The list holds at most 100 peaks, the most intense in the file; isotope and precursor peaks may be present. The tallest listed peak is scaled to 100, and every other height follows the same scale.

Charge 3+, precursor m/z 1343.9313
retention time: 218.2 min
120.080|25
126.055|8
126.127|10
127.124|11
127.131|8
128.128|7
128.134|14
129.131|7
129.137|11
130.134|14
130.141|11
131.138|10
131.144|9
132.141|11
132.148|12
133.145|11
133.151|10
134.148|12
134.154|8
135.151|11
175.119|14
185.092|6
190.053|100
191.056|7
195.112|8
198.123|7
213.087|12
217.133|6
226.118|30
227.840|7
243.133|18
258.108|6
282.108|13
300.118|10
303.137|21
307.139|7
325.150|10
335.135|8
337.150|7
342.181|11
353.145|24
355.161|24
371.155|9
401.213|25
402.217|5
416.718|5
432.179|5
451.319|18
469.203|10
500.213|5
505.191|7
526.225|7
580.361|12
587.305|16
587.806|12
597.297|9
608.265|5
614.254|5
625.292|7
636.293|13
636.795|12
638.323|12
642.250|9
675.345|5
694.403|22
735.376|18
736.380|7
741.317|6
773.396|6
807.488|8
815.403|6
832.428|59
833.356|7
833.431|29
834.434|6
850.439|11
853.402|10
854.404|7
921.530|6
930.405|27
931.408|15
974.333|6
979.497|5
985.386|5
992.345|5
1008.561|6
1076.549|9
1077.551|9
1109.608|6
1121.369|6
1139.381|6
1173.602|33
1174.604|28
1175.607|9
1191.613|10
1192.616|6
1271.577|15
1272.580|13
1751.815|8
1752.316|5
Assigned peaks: 120.08 is imm. F; 126.13 is reporter ion; 127.12 is reporter ion; 127.13 is reporter ion; 128.13 is reporter ion; 128.13 is reporter ion; 129.13 is reporter ion; 129.14 is reporter ion; 130.13 is reporter ion; 130.14 is reporter ion; 131.14 is reporter ion; 131.14 is reporter ion; 132.14 is reporter ion; 132.15 is reporter ion; 133.15 is reporter ion; 133.15 is reporter ion; 134.15 is reporter ion; 134.15 is reporter ion; 135.15 is reporter ion; 175.12 is y1+; 185.09 is internal PD-CO; 190.05 is b1+; 191.06 is b1+ M+1; 195.11 is internal PP; 198.12 is internal PQ-CO; 213.09 is internal PD; 226.12 is internal PQ; 243.13 is internal LE; 258.11 is internal QE; 303.14 is b2+; 337.15 is internal EPQ-H2O; 342.18 is internal FPP; 355.16 is internal EPQ; 401.21 is y3+; 402.22 is y3+ M+1; 416.72 is y8-H3PO4++; 432.18 is b3+; 469.20 is internal PQEN; 505.19 is internal PDYE; 526.23 is internal PQENG; 587.31 is y11-H3PO4++; 587.81 is y11-H3PO4++ M+1; 625.29 is internal PQENGV; 636.29 is y11++; 636.80 is y11++ M+1; 638.32 is y6-H3PO4+; 642.25 is internal PDYEH; 735.38 is y7-H3PO4+; 736.38 is y7-H3PO4+ M+1; 741.32 is internal PDYEHV; 832.43 is y8-H3PO4+; 833.36 is y7+; 833.43 is y8-H3PO4+ M+1; 834.43 is y8-H3PO4+ M+2; 930.41 is y8+; 931.41 is y8+ M+1; 979.50 is y9-H3PO4+; 1076.55 is y10-H3PO4+; 1077.55 is y10-H3PO4+ M+1; 1173.60 is y11-H3PO4+; 1174.60 is y11-H3PO4+ M+1; 1175.61 is y11-H3PO4+ M+2; 1271.58 is y11+; 1272.58 is y11+ M+1
Rank 1: (ac)-M(ox)LEPQENGVIDLPDYEHVEDETFPPFPPPAS(ph)PER (90%)
Molecular formula: C177H258N41O63PS
Theoretical neutral mass: 4028.7703 Da
Precursor mass error: +0.4 ppm
Bond coverage: 8 of 33
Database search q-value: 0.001
From protein: TIMELESS-interacting protein (TIPIN, Q9BVW5)

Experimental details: Source species: Homo sapiens. The sample: method: TMTpro 18-plex, Orbitrap HCD MS2. Cleaved with trypsin. Fragmentation = HCD.